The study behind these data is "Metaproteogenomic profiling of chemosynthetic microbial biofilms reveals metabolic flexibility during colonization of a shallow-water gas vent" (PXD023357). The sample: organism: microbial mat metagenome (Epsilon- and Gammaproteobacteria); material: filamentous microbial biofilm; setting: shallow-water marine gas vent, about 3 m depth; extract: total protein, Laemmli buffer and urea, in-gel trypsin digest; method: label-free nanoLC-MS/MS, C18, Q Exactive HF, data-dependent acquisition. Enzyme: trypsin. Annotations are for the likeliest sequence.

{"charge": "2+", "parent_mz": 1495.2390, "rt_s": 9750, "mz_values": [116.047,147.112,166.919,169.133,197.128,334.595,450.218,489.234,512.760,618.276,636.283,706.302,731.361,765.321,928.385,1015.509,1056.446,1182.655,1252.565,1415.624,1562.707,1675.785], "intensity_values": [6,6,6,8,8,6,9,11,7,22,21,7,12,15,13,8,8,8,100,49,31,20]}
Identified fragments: 147.11 is y1 +K, 450.22 is y4 +ESS, 636.28 is y6 +GE, 765.32 is y7 +E, 928.39 is y8 +Y, 1056.45 is y9 +Q, 1252.57 is y11 +PV, 1415.62 is y12 +Y, 1562.71 is y13 +F, 1675.79 is y14 +L, 618.28 is y6-H2O, 169.13 is internal PV-CO, 197.13 is internal PV, 489.23 is internal PVYE, 731.36 is internal PVYEEL
Shortlist:
* SVLPVYEELNGLLFYPVQYEGEESSK (90%)
Explained intensity: 87%
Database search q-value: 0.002
Precursor neutral mass: 2988.463 Da